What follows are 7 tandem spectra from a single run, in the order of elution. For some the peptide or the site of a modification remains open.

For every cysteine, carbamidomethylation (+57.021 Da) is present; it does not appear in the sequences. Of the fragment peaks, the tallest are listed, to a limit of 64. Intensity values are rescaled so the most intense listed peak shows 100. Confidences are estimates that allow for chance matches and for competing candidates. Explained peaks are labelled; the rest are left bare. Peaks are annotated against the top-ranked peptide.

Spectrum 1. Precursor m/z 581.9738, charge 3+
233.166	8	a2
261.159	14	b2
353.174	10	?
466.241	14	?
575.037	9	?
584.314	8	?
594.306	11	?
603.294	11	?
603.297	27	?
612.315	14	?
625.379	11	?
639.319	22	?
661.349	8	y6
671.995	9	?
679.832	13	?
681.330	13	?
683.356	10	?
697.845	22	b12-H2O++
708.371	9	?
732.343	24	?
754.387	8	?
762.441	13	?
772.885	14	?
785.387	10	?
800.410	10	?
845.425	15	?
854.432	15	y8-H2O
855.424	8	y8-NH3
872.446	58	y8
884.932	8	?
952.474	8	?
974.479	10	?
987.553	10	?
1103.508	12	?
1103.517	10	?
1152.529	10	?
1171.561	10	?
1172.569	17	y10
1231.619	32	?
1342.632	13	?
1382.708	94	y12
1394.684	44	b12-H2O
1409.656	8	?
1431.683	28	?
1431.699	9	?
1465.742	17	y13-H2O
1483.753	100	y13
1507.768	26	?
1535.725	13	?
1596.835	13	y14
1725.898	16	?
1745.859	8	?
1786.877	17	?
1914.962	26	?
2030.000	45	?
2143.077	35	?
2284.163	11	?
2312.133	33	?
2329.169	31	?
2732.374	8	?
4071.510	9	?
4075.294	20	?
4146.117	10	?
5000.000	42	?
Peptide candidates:
#1 FITPIYHPNVDDKGK (0.90)
Mods: none
Precursor error: +0.2 ppm

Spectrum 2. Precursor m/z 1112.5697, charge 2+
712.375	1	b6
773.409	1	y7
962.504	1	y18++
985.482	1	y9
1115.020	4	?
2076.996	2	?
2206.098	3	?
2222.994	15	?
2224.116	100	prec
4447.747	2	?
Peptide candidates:
#1 HYIANLGHGIYPDANIDNVK (0.60)

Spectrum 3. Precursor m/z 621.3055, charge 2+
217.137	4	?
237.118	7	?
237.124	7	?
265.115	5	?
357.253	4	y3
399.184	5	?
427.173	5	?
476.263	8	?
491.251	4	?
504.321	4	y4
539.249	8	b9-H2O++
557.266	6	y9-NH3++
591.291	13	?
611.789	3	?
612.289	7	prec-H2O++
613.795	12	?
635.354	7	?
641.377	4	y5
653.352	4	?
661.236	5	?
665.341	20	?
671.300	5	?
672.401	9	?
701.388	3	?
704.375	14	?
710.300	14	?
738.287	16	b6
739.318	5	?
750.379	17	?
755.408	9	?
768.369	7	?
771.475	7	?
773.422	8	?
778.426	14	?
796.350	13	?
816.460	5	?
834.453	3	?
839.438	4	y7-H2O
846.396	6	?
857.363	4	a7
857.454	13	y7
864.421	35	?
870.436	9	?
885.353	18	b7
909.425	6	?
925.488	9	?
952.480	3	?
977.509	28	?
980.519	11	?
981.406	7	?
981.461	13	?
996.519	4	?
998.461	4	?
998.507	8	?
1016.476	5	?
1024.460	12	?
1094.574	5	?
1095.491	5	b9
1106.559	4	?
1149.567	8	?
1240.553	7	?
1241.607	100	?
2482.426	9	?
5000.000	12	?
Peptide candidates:
#1 (-17.03)-QICTDHFPLK (0.45)
#2 (-17.03)-QICTDHFPIK (0.45)
Mass alone cannot separate the I and L versions.

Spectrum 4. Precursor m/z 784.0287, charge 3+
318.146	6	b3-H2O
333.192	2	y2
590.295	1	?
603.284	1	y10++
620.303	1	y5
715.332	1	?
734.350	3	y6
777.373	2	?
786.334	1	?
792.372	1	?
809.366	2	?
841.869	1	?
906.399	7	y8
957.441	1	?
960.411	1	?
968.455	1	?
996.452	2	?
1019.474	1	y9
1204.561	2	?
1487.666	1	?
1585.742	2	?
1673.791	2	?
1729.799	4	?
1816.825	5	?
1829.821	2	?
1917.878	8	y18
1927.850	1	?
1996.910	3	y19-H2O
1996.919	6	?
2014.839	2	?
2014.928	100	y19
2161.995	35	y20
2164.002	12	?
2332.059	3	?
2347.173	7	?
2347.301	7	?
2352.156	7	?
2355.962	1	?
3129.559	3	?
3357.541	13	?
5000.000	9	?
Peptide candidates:
#1 STFPSSGSISGHWLGDNTADWK (0.90)
Mods: none
Precursor error: -0.8 ppm

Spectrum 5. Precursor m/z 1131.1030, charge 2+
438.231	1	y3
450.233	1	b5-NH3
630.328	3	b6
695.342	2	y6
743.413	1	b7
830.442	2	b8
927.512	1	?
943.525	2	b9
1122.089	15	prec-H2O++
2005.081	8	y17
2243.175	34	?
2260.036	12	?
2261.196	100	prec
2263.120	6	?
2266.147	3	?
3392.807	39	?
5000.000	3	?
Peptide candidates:
#1 QGAPIYISLPHLLYAADQYK (0.90)
Mods: none
Precursor error: +1.0 ppm

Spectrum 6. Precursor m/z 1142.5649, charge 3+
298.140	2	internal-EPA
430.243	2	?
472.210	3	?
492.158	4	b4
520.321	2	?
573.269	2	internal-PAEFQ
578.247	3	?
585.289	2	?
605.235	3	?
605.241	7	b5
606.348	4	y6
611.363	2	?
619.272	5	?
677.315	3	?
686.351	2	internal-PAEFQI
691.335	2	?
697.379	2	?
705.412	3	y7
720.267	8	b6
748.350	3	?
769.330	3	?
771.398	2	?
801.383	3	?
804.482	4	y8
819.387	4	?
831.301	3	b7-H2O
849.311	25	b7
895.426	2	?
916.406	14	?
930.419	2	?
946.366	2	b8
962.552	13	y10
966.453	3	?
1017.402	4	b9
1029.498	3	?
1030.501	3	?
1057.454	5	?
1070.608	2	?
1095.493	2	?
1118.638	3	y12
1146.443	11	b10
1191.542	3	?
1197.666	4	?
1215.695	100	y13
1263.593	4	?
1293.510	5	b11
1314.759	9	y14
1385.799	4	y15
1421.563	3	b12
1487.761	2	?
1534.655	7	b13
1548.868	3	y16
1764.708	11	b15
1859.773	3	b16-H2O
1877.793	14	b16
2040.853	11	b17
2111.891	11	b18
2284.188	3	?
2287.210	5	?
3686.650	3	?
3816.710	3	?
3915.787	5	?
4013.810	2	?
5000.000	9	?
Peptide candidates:
#1 MEACLDEPAEFQIDDLYAVPGVGTVVSGTTLK (0.99)
Mods: only the fixed ones
Precursor error: +9.1 ppm

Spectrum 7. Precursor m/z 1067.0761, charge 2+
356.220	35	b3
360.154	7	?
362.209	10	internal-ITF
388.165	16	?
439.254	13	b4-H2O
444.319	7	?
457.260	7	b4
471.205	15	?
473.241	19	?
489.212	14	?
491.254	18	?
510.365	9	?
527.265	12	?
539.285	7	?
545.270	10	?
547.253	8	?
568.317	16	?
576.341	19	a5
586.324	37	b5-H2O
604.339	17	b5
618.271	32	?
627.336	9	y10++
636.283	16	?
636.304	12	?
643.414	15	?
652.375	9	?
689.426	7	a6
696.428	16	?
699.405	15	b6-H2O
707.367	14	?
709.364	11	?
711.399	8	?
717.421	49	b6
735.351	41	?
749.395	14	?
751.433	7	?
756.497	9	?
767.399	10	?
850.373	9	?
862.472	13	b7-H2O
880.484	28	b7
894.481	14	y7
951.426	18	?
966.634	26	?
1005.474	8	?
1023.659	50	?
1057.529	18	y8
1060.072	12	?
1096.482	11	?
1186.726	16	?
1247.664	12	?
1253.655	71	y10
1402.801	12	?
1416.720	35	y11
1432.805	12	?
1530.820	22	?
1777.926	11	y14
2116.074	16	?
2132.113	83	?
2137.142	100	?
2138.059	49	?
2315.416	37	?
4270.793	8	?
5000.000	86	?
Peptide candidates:
#1 ELITFIYPVYNSIEYLR (0.90)
Mods: none
Precursor error: +8.6 ppm

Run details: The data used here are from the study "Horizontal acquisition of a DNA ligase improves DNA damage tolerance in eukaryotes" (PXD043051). Sample: Adineta vaga. Conditions of this sample: material: whole animal soluble protein extract. Proteolytic enzyme: trypsin. Acquisition was done on timsTOF Pro.